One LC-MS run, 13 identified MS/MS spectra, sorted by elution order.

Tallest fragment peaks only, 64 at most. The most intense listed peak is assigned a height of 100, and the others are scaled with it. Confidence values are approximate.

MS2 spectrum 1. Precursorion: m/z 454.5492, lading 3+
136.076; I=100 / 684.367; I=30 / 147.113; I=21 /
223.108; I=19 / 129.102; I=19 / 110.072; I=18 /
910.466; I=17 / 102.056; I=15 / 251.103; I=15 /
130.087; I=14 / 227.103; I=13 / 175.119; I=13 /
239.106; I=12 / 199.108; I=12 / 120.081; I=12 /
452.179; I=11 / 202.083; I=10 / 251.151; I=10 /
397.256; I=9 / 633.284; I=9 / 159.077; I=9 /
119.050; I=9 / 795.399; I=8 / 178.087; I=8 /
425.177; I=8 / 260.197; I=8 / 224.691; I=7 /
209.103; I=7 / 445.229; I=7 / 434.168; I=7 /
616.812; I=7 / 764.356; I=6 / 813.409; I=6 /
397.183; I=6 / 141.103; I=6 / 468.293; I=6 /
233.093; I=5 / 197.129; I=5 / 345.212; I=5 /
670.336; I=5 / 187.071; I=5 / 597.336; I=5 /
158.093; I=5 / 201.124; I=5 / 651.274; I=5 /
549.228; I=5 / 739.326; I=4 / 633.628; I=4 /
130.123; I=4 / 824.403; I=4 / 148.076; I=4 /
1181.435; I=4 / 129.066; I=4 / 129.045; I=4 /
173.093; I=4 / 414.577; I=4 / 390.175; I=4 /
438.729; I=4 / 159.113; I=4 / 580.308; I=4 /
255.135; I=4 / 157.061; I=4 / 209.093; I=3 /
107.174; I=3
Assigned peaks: [(147.113, "y1"), (260.197, "y2"), (397.256, "y3"), (468.293, "y4"), (597.336, "y5"), (684.367, "y6"), (813.409, "y7"), (910.466, "y8"), (251.103, "b2"), (452.179, "b4"), (549.228, "b5"), (129.102, "y1-H2O"), (130.087, "y1-NH3"), (580.308, "y5-NH3"), (795.399, "y7-H2O"), (233.093, "b2-H2O"), (434.168, "b4-H2O"), (223.108, "a2"), (199.108, "int(PE-CO)"), (202.083, "int(SN)"), (209.093, "int(PE-H2O)"), (209.103, "int(AH)"), (227.103, "int(PE)"), (251.151, "int(HL)"), (425.177, "int(SEAH)"), (651.274, "int(PESEAH)"), (102.056, "E immonium"), (110.072, "H immonium"), (136.076, "Y immonium")]
Sequence: YSSNPESEAHLK
Confidence: secure, 99%
Next best: none found
Backbone bonds with an ion: 9 of 11 | Precursor neutral mass: 1360.626 Da | Residues whose order the peaks leave open: Y1-S2, S3-N4

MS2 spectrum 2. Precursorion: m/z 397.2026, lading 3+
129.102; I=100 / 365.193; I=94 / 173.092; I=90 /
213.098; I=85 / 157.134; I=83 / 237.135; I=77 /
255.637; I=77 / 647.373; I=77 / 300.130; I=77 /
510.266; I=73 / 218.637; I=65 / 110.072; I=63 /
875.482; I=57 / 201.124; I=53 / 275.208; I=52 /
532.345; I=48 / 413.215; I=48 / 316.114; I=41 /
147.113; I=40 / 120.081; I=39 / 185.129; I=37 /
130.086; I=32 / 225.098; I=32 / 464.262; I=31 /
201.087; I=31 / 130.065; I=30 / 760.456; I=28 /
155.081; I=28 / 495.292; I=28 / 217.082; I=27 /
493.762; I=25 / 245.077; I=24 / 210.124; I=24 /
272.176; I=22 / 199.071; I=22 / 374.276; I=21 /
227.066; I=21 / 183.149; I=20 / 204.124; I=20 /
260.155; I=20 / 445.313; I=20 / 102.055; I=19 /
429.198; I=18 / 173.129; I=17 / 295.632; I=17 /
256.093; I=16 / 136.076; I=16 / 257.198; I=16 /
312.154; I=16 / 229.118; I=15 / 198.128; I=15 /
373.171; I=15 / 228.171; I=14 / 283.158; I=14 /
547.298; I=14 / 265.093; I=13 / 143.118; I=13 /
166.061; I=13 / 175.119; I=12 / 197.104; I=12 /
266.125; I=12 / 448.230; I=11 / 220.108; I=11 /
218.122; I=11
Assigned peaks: [(213.098, "y2"), (300.130, "y3"), (413.215, "y4"), (510.266, "y5"), (255.637, "y5(2+)"), (237.135, "b2"), (365.193, "b3"), (464.262, "b4"), (283.158, "b5(2+)"), (547.298, "b5-H2O"), (110.072, "H immonium")]
Sequence: VHQVTDPLSHG
Confidence: secure, 99%
Next best: none found
Backbone bonds with an ion: 8 of 10 | Precursor neutral mass: 1188.586 Da | Residues whose order the peaks leave open: V1-H2, H10-G11
Likely interfering peptide: LAEDIDSAVKK (3+), giving y1 147.113, b2 185.129, y2 275.208, y3 374.276, b4 429.198, y4 445.313, y5 532.345, y6 647.373, y7 760.456, y8 875.482

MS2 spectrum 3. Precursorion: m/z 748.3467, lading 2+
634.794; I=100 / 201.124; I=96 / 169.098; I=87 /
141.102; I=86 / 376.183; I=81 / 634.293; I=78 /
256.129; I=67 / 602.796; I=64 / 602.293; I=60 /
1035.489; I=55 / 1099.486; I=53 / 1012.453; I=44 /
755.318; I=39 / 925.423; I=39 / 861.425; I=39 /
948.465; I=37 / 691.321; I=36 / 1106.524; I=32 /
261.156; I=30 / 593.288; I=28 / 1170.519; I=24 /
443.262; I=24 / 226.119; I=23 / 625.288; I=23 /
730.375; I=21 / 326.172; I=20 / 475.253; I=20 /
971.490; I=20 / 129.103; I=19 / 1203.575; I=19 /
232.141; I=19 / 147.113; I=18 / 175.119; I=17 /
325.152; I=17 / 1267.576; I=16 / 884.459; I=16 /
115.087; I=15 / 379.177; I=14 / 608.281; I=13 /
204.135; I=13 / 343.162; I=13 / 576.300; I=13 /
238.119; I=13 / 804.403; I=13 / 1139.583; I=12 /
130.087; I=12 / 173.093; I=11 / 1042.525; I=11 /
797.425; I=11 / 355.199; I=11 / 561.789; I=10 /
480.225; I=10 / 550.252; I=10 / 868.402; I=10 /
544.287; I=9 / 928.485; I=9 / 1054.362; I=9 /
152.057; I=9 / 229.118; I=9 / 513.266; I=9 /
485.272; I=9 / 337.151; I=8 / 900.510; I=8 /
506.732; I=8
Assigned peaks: [(175.119, "y1"), (232.141, "y2"), (379.177, "y3"), (480.225, "y4"), (608.281, "y5"), (755.318, "y6"), (868.402, "y7"), (925.423, "y8"), (1012.453, "y9"), (506.732, "y9(2+)"), (1099.486, "y10"), (550.252, "y10(2+)"), (1170.519, "y11"), (1267.576, "y12"), (634.293, "y12(2+)"), (229.118, "b2"), (326.172, "b3"), (544.287, "y5-CH4SO"), (691.321, "y6-CH4SO"), (804.403, "y7-CH4SO"), (861.425, "y8-CH4SO"), (1035.489, "y10-CH4SO"), (1106.524, "y11-CH4SO"), (1203.575, "y12-CH4SO"), (602.293, "y12-CH4SO(2+)"), (625.288, "y12-H2O(2+)"), (201.124, "a2"), (238.119, "int(PAS-H2O)"), (256.129, "int(PAS)"), (343.162, "int(PASS)"), (513.266, "int(PASSGI)"), (602.796, "y12-CH4SO(2+) M+1"), (634.794, "y12(2+) M+1")]
Sequence: DLPASSGIM[Oxidation]QTM[Oxidation]GR
Confidence: secure, 99%
Next best: none found
Backbone bonds with an ion: 12 of 13 | Precursor neutral mass: 1494.679 Da | Residues whose order the peaks leave open: D1-L2

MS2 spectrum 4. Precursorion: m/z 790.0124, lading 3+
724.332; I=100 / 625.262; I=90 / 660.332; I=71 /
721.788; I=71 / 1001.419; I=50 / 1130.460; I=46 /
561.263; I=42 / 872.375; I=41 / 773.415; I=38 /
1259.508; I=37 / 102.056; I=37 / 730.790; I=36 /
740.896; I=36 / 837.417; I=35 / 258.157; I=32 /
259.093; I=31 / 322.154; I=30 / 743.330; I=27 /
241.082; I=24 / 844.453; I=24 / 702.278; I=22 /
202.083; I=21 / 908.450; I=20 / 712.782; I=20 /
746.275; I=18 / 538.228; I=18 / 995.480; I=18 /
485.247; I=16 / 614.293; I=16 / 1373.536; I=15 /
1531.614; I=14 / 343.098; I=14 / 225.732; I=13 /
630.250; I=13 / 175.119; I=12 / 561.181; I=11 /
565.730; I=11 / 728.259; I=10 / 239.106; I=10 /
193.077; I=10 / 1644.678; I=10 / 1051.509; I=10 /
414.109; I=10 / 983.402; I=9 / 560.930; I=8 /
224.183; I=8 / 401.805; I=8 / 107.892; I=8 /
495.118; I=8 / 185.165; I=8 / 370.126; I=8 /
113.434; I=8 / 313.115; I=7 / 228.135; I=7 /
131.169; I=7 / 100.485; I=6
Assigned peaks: [(175.119, "y1"), (322.154, "y2"), (538.228, "y4"), (625.262, "y5"), (724.332, "y6"), (837.417, "y7"), (908.450, "y8"), (995.480, "y9"), (485.247, "b4"), (614.293, "b5"), (743.330, "b6"), (872.375, "b7"), (1001.419, "b8"), (1130.460, "b9"), (565.730, "b9(2+)"), (1259.508, "b10"), (630.250, "b10(2+)"), (1373.536, "b11"), (730.790, "b12(2+)"), (1531.614, "b13"), (1644.678, "b14"), (258.157, "y2-CH4SO"), (561.263, "y5-CH4SO"), (660.332, "y6-CH4SO"), (773.415, "y7-CH4SO"), (844.453, "y8-CH4SO"), (983.402, "b8-H2O"), (721.788, "b12-H2O(2+)"), (202.083, "int(NS)"), (241.082, "int(EE-H2O)"), (259.093, "int(EE)"), (102.056, "E immonium")]
Sequence: RVNDEEEEEENSAIVSTDM[Oxidation]R
Confidence: secure, 99%
Next best: none found
Backbone bonds with an ion: 15 of 19 | Precursor neutral mass: 2367.015 Da | Residues whose order the peaks leave open: R1-D4, T17-D18

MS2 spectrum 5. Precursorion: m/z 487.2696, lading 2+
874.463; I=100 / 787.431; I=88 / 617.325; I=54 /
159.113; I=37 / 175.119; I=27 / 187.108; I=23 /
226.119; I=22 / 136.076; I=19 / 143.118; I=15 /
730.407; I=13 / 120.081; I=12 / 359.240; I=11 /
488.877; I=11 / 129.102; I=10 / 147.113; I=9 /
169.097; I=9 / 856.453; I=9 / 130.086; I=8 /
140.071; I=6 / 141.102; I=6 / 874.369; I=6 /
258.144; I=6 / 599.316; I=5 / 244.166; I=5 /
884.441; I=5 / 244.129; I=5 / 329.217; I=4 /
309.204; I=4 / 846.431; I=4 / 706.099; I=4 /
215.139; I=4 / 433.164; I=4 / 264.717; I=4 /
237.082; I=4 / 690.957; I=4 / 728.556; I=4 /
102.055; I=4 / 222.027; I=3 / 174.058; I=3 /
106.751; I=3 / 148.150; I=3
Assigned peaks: [(175.119, "y1"), (359.240, "y3"), (617.325, "y5"), (730.407, "y6"), (787.431, "y7"), (874.463, "y8"), (187.108, "b2"), (244.129, "b3"), (599.316, "y5-H2O"), (856.453, "y8-H2O"), (169.097, "b2-H2O"), (226.119, "b3-H2O"), (159.113, "a2"), (258.144, "int(SGL)"), (102.055, "E immonium")]
Sequence: VSGLEEAIR
Confidence: secure, 99%
Next best: none found
Backbone bonds with an ion: 6 of 8 | Precursor neutral mass: 972.525 Da | Residues whose order the peaks leave open: A7-I8

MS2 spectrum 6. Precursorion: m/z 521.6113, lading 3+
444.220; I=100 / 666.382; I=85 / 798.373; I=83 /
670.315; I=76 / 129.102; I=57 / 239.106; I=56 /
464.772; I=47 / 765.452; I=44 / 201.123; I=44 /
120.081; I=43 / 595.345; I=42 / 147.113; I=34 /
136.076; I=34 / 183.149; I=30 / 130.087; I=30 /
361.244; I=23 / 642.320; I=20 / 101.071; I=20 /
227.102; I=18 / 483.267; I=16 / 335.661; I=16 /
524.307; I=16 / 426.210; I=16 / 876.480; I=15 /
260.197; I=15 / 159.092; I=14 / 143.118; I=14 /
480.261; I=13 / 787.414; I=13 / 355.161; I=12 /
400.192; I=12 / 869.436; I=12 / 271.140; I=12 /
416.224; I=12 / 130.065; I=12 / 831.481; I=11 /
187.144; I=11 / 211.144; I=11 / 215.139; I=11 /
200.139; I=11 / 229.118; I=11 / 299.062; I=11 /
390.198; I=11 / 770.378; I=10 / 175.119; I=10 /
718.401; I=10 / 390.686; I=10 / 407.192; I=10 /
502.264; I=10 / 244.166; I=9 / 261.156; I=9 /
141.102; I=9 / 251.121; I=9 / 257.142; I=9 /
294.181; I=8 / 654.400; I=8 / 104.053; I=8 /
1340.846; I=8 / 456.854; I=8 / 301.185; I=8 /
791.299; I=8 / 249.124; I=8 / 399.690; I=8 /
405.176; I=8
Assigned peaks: [(147.113, "y1"), (260.197, "y2"), (361.244, "y3"), (524.307, "y4"), (595.345, "y5"), (666.382, "y6"), (765.452, "y7"), (483.267, "y13(3+)"), (444.220, "b4"), (271.140, "b5(2+)"), (670.315, "b6"), (335.661, "b6(2+)"), (798.373, "b7"), (399.690, "b7(2+)"), (129.102, "y1-H2O"), (130.087, "y1-NH3"), (876.480, "y8-NH3"), (426.210, "b4-H2O"), (390.686, "b7-H2O(2+)"), (416.224, "a4"), (642.320, "a6"), (770.378, "a7"), (187.144, "int(TL-CO)"), (215.139, "int(TL)"), (227.102, "int(PE)"), (355.161, "int(PEQ)"), (407.192, "int(AAYT)"), (101.071, "Q immonium"), (136.076, "Y immonium")]
Sequence: DRATPEQVAAYTLK
Confidence: secure, 99%
Next best: none found
Backbone bonds with an ion: 11 of 13 | Precursor neutral mass: 1561.812 Da | Residues whose order the peaks leave open: R2-T4

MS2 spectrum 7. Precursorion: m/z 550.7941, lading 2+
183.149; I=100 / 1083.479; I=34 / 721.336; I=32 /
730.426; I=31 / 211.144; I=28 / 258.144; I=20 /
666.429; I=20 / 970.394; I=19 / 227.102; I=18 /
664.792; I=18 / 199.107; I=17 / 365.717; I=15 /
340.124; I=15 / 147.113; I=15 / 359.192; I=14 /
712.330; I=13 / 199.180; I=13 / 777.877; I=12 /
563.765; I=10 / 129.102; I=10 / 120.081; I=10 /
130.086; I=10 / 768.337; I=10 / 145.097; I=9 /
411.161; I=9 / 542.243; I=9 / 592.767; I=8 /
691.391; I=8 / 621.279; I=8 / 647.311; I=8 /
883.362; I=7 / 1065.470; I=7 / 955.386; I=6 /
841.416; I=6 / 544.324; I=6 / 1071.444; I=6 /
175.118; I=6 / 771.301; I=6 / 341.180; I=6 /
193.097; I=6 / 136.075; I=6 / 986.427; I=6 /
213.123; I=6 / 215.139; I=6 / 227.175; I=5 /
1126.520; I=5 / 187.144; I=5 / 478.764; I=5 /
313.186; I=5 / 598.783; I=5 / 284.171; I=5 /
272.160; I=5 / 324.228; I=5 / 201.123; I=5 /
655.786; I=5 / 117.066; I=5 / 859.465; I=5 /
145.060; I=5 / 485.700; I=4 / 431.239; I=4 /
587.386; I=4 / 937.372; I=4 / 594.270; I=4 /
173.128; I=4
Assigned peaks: [(175.118, "y1"), (730.426, "y6"), (365.717, "y6(2+)"), (859.465, "y7"), (478.764, "y8(2+)"), (145.060, "b2"), (666.429, "y6-CH4SO"), (117.066, "a2")]
Sequence: GSPEPVM[Oxidation]VLR
Confidence: probable, 90%
Next best: none found
Backbone bonds with an ion: 4 of 9 | Precursor neutral mass: 1099.574 Da | Residues whose order the peaks leave open: G1-S2, P5-L9

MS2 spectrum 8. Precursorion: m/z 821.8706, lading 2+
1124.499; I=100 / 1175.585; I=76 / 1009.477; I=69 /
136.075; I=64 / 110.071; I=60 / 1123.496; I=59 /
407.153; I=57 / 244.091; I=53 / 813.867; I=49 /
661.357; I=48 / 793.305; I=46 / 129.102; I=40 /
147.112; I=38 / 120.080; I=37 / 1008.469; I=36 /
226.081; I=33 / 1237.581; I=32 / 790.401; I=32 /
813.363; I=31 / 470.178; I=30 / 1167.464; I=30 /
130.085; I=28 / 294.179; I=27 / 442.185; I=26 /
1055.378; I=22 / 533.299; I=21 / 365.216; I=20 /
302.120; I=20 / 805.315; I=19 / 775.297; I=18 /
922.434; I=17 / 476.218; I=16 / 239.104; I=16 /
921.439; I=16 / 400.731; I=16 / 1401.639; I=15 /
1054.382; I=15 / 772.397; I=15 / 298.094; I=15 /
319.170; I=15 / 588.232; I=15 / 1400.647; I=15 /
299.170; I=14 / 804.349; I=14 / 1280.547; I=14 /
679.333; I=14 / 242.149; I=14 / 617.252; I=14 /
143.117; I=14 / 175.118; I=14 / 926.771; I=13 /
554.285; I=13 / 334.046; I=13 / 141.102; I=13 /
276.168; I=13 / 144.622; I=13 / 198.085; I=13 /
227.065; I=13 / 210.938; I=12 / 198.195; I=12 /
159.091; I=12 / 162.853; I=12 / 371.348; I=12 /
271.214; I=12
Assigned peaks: [(175.118, "y1"), (319.170, "y3"), (533.299, "y5"), (661.357, "y7"), (790.401, "y8"), (921.439, "y9"), (1008.469, "y10"), (1123.496, "y11"), (244.091, "b2"), (407.153, "b3"), (226.081, "b2-H2O"), (227.065, "b2-NH3"), (617.252, "b5-H2O"), (136.075, "Y immonium")]
Sequence: QDYIDSMEGATLSGR
Confidence: secure, 99%
Next best: none found
Backbone bonds with an ion: 10 of 14 | Precursor neutral mass: 1641.727 Da | Residues whose order the peaks leave open: Q1-D2, G9-A10, T11-L12, S13-G14

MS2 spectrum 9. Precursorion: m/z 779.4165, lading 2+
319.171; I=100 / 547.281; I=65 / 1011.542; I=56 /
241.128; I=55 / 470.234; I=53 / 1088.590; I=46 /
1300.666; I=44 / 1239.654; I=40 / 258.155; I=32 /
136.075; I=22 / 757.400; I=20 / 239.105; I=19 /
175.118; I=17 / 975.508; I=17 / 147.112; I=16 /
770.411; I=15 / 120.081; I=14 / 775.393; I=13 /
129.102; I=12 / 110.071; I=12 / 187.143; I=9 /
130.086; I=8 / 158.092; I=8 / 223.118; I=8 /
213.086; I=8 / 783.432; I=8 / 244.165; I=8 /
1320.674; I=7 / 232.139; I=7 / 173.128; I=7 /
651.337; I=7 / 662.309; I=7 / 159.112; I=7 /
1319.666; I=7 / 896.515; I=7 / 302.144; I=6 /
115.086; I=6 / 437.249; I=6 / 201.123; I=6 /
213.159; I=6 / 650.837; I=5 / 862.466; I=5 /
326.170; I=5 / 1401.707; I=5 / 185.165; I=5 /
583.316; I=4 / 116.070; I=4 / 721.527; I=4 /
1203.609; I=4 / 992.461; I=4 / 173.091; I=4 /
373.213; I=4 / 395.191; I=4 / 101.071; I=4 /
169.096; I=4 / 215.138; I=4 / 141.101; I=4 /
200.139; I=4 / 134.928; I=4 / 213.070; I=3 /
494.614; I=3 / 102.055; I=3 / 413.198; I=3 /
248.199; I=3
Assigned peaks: [(175.118, "y1"), (232.139, "y2"), (319.171, "y3"), (547.281, "y5"), (662.309, "y6"), (775.393, "y7"), (975.508, "y9"), (1088.590, "y10"), (1203.609, "y11"), (1300.666, "y12"), (650.837, "y12(2+)"), (258.155, "b2"), (470.234, "b4"), (583.316, "b5"), (783.432, "b7"), (896.515, "b8"), (1011.542, "b9"), (1239.654, "b11"), (158.092, "y1-NH3"), (302.144, "y3-NH3"), (241.128, "b2-NH3"), (770.411, "p-H2O(2+)"), (173.128, "int(LS-CO)"), (201.123, "int(LS)"), (213.086, "int(PD)"), (326.170, "int(PDL)"), (413.198, "int(PDLS)"), (651.337, "y12(2+) M+1")]
Sequence: TRPDLSILDLDSGR
Confidence: secure, 99%
Next best: none found
Backbone bonds with an ion: 10 of 13 | Precursor neutral mass: 1556.818 Da | Residues whose order the peaks leave open: T1-R2, S6-I7, L10-D11

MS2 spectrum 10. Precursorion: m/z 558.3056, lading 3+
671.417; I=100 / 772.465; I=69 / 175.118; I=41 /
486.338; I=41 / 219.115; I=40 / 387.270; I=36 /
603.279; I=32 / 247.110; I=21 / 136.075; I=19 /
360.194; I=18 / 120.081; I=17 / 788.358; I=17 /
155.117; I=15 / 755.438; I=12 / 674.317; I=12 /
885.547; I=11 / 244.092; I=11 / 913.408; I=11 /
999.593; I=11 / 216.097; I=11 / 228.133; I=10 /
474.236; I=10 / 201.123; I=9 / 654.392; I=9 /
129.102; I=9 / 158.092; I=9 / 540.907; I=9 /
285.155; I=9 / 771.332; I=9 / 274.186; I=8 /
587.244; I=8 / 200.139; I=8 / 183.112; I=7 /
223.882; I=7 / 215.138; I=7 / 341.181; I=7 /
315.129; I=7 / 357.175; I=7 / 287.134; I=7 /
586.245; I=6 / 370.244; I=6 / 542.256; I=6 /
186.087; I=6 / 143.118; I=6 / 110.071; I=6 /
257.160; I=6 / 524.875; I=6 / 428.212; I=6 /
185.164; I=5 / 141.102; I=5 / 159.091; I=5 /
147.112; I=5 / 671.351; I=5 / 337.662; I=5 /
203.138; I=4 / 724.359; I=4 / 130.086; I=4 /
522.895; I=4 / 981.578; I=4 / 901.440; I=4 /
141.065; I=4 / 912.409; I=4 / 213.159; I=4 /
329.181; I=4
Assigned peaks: [(175.118, "y1"), (274.186, "y2"), (387.270, "y3"), (486.338, "y4"), (671.417, "y6"), (772.465, "y7"), (885.547, "y8"), (999.593, "y9"), (247.110, "b2"), (360.194, "b3"), (474.236, "b4"), (603.279, "b5"), (674.317, "b6"), (788.358, "b7"), (901.440, "b8"), (158.092, "y1-NH3"), (257.160, "y2-NH3"), (370.244, "y3-NH3"), (654.392, "y6-NH3"), (755.438, "y7-NH3"), (981.578, "y9-H2O"), (183.112, "b2-CH4SO"), (724.359, "b7-CH4SO"), (771.332, "b7-NH3"), (219.115, "a2"), (185.164, "int(VL-CO)"), (186.087, "int(AN)"), (200.139, "int(LN-CO)"), (213.159, "int(VL)"), (215.138, "int(LT)"), (216.097, "int(TN)"), (228.133, "int(LN)"), (244.092, "int(NE)"), (285.155, "int(NAV)"), (287.134, "int(TNA)"), (315.129, "int(NEA)"), (329.181, "int(NLT)"), (357.175, "int(LNE)"), (428.212, "int(LNEA)")]
Sequence: M[Oxidation]VLNEANLTNAVLVR
Confidence: secure, 99%
Next best: none found
Backbone bonds with an ion: 12 of 14 | Precursor neutral mass: 1671.895 Da | Residues whose order the peaks leave open: M1-V2, N10-A11

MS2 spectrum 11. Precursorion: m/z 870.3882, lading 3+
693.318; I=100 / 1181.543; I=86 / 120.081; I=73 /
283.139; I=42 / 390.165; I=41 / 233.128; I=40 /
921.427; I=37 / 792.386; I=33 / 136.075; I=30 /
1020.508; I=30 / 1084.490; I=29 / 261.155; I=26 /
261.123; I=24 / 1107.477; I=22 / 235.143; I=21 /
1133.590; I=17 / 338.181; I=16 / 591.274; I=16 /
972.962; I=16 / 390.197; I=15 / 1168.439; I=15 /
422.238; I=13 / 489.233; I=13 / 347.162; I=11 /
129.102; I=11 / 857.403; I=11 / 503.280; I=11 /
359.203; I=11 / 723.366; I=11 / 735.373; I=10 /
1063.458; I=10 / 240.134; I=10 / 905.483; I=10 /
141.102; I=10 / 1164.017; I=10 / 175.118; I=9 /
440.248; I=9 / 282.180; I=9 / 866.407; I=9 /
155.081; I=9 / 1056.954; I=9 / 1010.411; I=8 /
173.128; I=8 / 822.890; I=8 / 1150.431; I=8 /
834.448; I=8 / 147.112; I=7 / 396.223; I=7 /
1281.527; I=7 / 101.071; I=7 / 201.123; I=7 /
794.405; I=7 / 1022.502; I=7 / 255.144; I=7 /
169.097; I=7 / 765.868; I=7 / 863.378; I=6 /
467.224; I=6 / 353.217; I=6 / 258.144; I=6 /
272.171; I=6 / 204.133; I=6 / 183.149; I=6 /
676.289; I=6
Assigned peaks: [(175.118, "y1"), (338.181, "y2"), (467.224, "y3"), (693.318, "y5"), (347.162, "y5(2+)"), (792.386, "y6"), (921.427, "y7"), (1084.490, "y8"), (1181.543, "y9"), (591.274, "y9(2+)"), (863.378, "b8"), (1010.411, "b9"), (1281.527, "b12"), (676.289, "y5-NH3"), (235.143, "a2"), (233.128, "int(PY-CO)"), (261.123, "int(PY)"), (390.165, "int(PYE)"), (489.233, "int(PYEV)"), (120.081, "F immonium"), (136.075, "Y immonium")]
Sequence: YVGGIEEDM[Oxidation]VDGFPYEVPEEYR
Confidence: secure, 99%
Next best: none found
Backbone bonds with an ion: 11 of 21 | Precursor neutral mass: 2608.143 Da | Residues whose order the peaks leave open: Y1-D8, V10-G12, P18-E19

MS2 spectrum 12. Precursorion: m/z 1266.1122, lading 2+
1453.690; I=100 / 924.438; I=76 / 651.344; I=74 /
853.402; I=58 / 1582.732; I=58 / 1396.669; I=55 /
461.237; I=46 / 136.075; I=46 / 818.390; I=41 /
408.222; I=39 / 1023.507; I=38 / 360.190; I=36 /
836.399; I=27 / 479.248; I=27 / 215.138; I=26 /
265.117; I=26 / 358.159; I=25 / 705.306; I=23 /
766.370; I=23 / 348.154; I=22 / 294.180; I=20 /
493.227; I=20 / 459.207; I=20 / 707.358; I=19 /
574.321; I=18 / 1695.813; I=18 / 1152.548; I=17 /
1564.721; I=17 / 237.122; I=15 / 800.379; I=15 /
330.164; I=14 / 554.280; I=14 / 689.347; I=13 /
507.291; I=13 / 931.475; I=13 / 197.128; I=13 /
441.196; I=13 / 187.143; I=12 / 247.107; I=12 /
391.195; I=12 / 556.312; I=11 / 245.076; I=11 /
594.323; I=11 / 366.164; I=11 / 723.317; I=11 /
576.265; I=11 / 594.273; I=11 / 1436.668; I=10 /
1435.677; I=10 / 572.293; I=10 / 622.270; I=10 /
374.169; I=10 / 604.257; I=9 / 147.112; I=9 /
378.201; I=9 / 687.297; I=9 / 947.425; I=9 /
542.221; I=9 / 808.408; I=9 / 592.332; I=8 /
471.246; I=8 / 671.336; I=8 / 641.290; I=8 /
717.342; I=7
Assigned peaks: [(147.112, "y1"), (294.180, "y2"), (408.222, "y3"), (507.291, "y4"), (594.323, "y5"), (651.344, "y6"), (766.370, "y7"), (853.402, "y8"), (924.438, "y9"), (1023.507, "y10"), (1152.548, "y11"), (1396.669, "y13"), (1453.690, "y14"), (1582.732, "y15"), (1695.813, "y16"), (215.138, "b2"), (378.201, "b3"), (479.248, "b4"), (592.332, "b5"), (707.358, "b6"), (836.399, "b7"), (391.195, "y3-NH3"), (1435.677, "y14-H2O"), (1436.668, "y14-NH3"), (1564.721, "y15-H2O"), (197.128, "b2-H2O"), (360.190, "b3-H2O"), (461.237, "b4-H2O"), (574.321, "b5-H2O"), (689.347, "b6-H2O"), (818.390, "b7-H2O"), (931.475, "b8-H2O"), (187.143, "a2"), (808.408, "a7"), (237.122, "int(TY-CO)"), (245.076, "int(DE)"), (247.107, "int(TY-H2O)"), (265.117, "int(TY)"), (330.164, "int(TLD)"), (348.154, "int(TYT-H2O)"), (358.159, "int(LDE)"), (366.164, "int(TYT)"), (374.169, "int(PFE)"), (459.207, "int(TLDE)"), (471.246, "int(LDEI)"), (493.227, "int(YTLD)"), (136.075, "Y immonium")]
Sequence: LTYTLDEIEGPFEVASDGSVNFK
Confidence: secure, 99%
Next best: none found
Backbone bonds with an ion: 20 of 22 | Precursor neutral mass: 2530.210 Da | Residues whose order the peaks leave open: L1-T2, P11-F12

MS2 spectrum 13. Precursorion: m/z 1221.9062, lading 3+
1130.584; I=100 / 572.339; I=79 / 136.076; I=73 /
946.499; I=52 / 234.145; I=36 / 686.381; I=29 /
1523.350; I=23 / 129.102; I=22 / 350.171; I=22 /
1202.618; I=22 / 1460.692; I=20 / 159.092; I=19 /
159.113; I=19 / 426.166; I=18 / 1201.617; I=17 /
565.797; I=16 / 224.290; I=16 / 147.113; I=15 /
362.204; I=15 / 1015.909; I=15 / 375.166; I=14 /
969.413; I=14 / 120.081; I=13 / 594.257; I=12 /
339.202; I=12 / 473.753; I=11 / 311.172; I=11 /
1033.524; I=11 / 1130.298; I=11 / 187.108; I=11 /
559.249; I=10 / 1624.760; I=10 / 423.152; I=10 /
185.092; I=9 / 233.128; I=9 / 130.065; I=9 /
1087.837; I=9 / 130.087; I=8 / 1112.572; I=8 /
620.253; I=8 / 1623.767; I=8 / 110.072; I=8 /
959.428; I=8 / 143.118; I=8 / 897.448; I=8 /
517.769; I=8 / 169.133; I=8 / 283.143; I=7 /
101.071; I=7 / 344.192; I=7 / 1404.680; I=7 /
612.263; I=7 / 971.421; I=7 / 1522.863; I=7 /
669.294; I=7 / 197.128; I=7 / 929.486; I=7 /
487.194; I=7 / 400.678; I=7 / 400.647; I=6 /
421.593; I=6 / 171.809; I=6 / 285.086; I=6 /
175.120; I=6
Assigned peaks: [(147.113, "y1"), (234.145, "y2"), (362.204, "y3"), (572.339, "y5"), (686.381, "y6"), (946.499, "y8"), (473.753, "y8(2+)"), (1033.524, "y9"), (1130.584, "y10"), (565.797, "y10(2+)"), (1201.617, "y11"), (1460.692, "y14"), (1623.767, "y15"), (187.108, "b2"), (350.171, "b3"), (612.263, "b5"), (969.413, "b8"), (129.102, "y1-H2O"), (130.087, "y1-NH3"), (344.192, "y3-H2O"), (1112.572, "y10-H2O"), (594.257, "b5-H2O"), (159.113, "a2"), (185.092, "int(PS)"), (339.202, "int(PLQ)"), (375.166, "int(PYN)"), (423.152, "int(YGSD)"), (426.166, "int(YFD)"), (487.194, "int(GQWD)"), (559.249, "int(PSPYN)"), (101.071, "Q immonium"), (120.081, "F immonium"), (136.076, "Y immonium"), (159.092, "W immonium"), (1202.618, "y11 M+1"), (1624.760, "y15 M+1")]
Sequence: SVYFDLEDLGNTTGQWDVYGSDAPSPYNPLQSK
Confidence: probable, 90%
Next best: none found
Backbone bonds with an ion: 15 of 32 | Precursor neutral mass: 3662.697 Da | Residues whose order the peaks leave open: S1-V2, F4-D5, L6-D8, L9-V18, G20-D22, P26-Y27, P29-L30

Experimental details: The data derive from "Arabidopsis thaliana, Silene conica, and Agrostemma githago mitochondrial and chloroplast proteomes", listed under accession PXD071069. The study asks how loss of mitochondrial tRNA and ribosomal protein genes has reshaped the mitochondrial translation machinery, by comparing proteomes of purified mitochondria, purified chloroplasts and total leaf tissue across flowering plants with different mitochondrial gene content. Two biological replicates were taken per species and sample type. This subset holds the Arabidopsis thaliana purified chloroplast replicates. The sample: organism: Arabidopsis thaliana; strain: Col-0; material: purified chloroplasts from rosette leaves; time: about 9 weeks after sowing; medium: potting mix, short day (10 h light); extract: PreOmics iST lysis, S-trap tryptic digest. Protease for the digest: trypsin. Tandem mass spectra were obtained on Q Exactive HF by means of HCD fragmentation.